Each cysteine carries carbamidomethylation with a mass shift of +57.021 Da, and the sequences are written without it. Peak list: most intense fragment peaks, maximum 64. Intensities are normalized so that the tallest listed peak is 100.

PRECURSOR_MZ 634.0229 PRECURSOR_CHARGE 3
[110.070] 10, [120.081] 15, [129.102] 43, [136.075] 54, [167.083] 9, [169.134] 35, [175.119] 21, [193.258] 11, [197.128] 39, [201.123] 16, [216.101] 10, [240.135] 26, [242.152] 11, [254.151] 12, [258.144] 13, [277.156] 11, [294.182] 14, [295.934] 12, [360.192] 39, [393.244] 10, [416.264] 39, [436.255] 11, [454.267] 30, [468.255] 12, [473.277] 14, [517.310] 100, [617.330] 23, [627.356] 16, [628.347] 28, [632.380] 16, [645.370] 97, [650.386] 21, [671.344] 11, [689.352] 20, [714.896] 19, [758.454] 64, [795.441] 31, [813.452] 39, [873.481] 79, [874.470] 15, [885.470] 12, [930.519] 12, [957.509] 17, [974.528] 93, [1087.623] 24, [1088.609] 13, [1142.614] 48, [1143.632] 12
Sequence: EKPVPVYLTDLQTGAIR
Certainty: 99%
Chemical formula: C86H142N22O26 | Mass error: +0.2 ppm | Intensity explained: 82% | Cleavages seen: 11 of 16 | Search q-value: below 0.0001 | Source protein: Nuclear factor NF4 (TGME49_205580, A0A125YNJ5) | Species: Toxoplasma gondii | Neutral mass: 1899.047 Da | Order not fixed by the main ion series: E1-K2, P3-V4, P5-V6, G14-I16
Explained peaks: imm Y 136.075, internal-PV-CO 169.134, y1 175.119, internal-PV 197.128, b2-H2O 240.135, internal-LQ 242.152, b2 258.144, internal-YL 277.156, internal-PVP 294.182, internal-PVY 360.192, y4 416.264, b4-H2O 436.255, b4 454.267, internal-PVYL 473.277, y5 517.310, y11-NH3 2+ 617.330, y6-H2O 627.356, b11 2+ 628.347, b6-H2O 632.380, y6 645.370, b6 650.386, internal-PVYLTD 689.352, y13-H2O 2+ 714.896, y7 758.454, b7-H2O 795.441, b7 813.452, y8 873.481, y9-NH3 957.509, y9 974.528, y10 1087.623, b10 1142.614

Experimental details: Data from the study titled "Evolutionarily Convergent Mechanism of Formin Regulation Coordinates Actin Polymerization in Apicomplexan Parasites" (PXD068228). The material is from Toxoplasma gondii ME49. Conditions of this sample: strain: ME49; extract: in-gel tryptic digest. Digested with trypsin. Acquired on Orbitrap Eclipse.